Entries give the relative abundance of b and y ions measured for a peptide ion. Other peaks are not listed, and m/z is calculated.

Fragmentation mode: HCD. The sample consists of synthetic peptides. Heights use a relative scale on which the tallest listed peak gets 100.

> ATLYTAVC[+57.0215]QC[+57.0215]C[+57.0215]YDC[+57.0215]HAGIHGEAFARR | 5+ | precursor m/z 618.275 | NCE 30
* 693.961 | 100 [y(17)^3]
* 789.991 | 75 [y(19)^3]
* 741.363 | 74 [y(13)^2]
* 798.876 | 66 [y(14)^2]
* 173.092 | 61 [b(2)]
* 640.618 | 60 [y(16)^3]
* 880.423 | 54 [b(8)]
* 557.299 | 51 [y(10)^2]
* 587.274 | 39 [y(15)^3]
* 661.347 | 38 [y(12)^2]
* 960.423 | 37 [y(16)^2]
* 472.246 | 36 [y(8)^2]
* 175.119 | 34 [y(1)]
* 1040.438 | 34 [y(17)^2]
* 621.324 | 30 [b(6)]
* 494.577 | 29 [y(13)^3]
* 532.920 | 25 [y(14)^3]
* 736.648 | 20 [y(18)^3]
* 310.685 | 15 [y(5)^2]
* 403.717 | 15 [y(7)^2]
* 823.014 | 15 [y(20)^3]
* 449.239 | 12 [b(4)]
* 847.013 | 12 [b(22)^3]
* 1104.468 | 12 [y(18)^2]
* 441.234 | 10 [y(12)^3]
* 286.176 | 5 [b(3)]
* 550.287 | 5 [b(5)]
* 528.789 | 4 [y(9)^2]
* 846.693 | 4 [y(21)^3]
* 1184.483 | 4 [y(19)^2]
* 315.167 | 3 [y(8)^3]

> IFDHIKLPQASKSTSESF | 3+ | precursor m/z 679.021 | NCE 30
* 166.086 | 100 [y(1)]
* 253.118 | 68 [y(2)]
* 584.778 | 34 [y(11)^2]
* 867.509 | 26 [b(7)]
* 626.330 | 22 [b(5)]
* 513.246 | 18 [b(4)]
* 830.439 | 17 [y(15)^2]
* 887.952 | 17 [y(16)^2]
* 754.425 | 16 [b(6)]
* 891.973 | 16 [b(16)^2]
* 641.320 | 15 [y(12)^2]
* 1168.548 | 15 [y(11)]
* 943.437 | 14 [y(9)]
* 761.909 | 12 [y(14)^2]
* 935.489 | 12 [b(17)^2]
* 261.160 | 9 [b(2)]
* 872.400 | 9 [y(8)]
* 546.814 | 7 [b(9)^2]
* 733.412 | 7 [b(13)^2]
* 1071.495 | 7 [y(10)]
* 783.936 | 6 [b(14)^2]
* 961.486 | 6 [y(17)^2]
* 582.332 | 4 [b(10)^2]

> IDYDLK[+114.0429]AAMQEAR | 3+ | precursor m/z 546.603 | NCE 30
* 776.372 | 100 [y(7)]
* 705.335 | 79 [y(6)]
* 634.298 | 57 [y(5)]
* 503.257 | 49 [y(4)]
* 229.118 | 37 [b(2)]
* 566.301 | 25 [y(9)^2]
* 509.759 | 24 [y(8)^2]
* 375.199 | 21 [y(3)]
* 1018.510 | 19 [y(8)]
* 175.119 | 15 [y(1)]
* 507.209 | 15 [b(4)]
* 246.156 | 11 [y(2)]
* 623.814 | 11 [y(10)^2]
* 762.859 | 11 [y(12)^2]
* 392.182 | 5 [b(3)]
* 620.293 | 5 [b(5)]
* 317.652 | 4 [y(5)^2]
* 696.827 | 4 [b(11)^2]
* 1004.505 | 4 [b(8)]
* 1131.594 | 4 [y(9)]
* 252.132 | 2 [y(4)^2]
* 632.306 | 2 [b(10)^2]
* 862.430 | 2 [b(6)]
* 933.468 | 2 [b(7)]
* 1246.621 | 2 [y(10)]
* 353.171 | 1 [y(6)^2]
* 388.690 | 1 [y(7)^2]